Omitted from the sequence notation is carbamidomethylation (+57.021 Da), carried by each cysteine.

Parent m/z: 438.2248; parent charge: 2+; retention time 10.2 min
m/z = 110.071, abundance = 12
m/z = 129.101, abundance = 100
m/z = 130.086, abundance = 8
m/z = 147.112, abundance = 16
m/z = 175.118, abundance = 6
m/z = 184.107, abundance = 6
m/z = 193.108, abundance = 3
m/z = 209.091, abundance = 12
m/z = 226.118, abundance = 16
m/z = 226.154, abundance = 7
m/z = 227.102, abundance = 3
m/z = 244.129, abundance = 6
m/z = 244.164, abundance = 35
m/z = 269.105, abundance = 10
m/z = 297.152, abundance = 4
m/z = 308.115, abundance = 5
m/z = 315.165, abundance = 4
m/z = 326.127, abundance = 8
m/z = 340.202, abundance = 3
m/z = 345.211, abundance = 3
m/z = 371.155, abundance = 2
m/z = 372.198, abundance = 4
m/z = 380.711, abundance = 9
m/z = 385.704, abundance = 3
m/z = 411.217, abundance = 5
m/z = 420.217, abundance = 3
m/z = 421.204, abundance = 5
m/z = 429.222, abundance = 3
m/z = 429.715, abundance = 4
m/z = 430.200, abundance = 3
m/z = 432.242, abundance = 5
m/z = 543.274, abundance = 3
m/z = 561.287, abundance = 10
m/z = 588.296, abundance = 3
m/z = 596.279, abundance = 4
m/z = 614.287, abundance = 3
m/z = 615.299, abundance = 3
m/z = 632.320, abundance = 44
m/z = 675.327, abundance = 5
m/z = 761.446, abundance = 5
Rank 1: DKAESTPK (0.99)
Modified residues: none
Calculated mass: 874.4396 Da
Mass error: -5.2 ppm
Intensity explained: 73%
Precursor neutral mass: 874.435 Da
Specificity: one end was not made by the enzyme
Residues the ladder does not order: none
Explained peaks: 129.10 -> y1-18, 130.09 -> y1-17, 147.11 -> y1, 226.12 -> b2-18, 226.15 -> y2-18, 227.10 -> b2-17, 244.13 -> b2, 244.16 -> y2, 297.15 -> b3-18, 315.17 -> b3, 345.21 -> y3, 372.20 -> y7-17^2, 380.71 -> y7^2, 429.22 -> p-18^2, 429.72 -> p-17^2, 432.24 -> y4, 543.27 -> y5-18, 561.29 -> y5, 615.30 -> y6-17, 632.32 -> y6

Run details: The peptides come from proteins digested with trypsin. Note that the data were acquired on Orbitrap Exploris 480 with HCD fragmentation.